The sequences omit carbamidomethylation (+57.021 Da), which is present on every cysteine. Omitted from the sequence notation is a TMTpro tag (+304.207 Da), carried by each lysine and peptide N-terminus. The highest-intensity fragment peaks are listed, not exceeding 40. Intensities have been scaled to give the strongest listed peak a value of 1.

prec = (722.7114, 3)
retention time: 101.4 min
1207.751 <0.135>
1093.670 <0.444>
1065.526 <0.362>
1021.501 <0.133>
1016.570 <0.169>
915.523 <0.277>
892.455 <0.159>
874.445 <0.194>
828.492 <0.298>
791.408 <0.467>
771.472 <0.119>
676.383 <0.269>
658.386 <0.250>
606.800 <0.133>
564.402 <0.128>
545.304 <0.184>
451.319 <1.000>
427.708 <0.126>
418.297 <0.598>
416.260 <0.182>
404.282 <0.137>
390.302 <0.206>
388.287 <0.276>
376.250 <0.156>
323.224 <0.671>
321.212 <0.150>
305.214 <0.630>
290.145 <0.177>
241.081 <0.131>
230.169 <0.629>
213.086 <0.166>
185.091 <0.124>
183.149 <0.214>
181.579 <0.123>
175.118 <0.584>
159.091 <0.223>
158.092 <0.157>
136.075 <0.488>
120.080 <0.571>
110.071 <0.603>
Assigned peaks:
m/z 175.118: y1
m/z 416.260: y3
m/z 545.304: y4
m/z 658.386: y5
m/z 771.472: y6
m/z 828.492: y7
m/z 915.523: y8
m/z 1016.570: y9
m/z 418.297: b1
m/z 676.383: b3
m/z 791.408: b4
m/z 892.455: b5
m/z 1021.501: b6
m/z 158.092: y1-NH3
m/z 874.445: b5-H2O
m/z 390.302: a1
m/z 305.214: intact tag
Best match: LEEDTEETSGLLEQLR (very strong)
PTMs: only the fixed ones
Elemental formula: C85[13C]7H153N21[15N]2O36
Share of listed intensity explained: 40%
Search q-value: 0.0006
Organism: Mus musculus
Observed mass: 2165.112 Da

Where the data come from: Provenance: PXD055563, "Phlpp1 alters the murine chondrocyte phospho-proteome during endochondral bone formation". The biological source of the sample is Mus musculus. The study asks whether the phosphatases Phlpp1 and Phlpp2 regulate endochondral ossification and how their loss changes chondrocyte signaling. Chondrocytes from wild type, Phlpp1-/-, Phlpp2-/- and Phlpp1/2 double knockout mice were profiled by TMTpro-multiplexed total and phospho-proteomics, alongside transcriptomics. Sample details: material: chondrocytes; extract: total protein (unenriched); fraction: 11. Proteolytic enzyme: trypsin. The mass spectrometer used for acquisition was Orbitrap Fusion Lumos.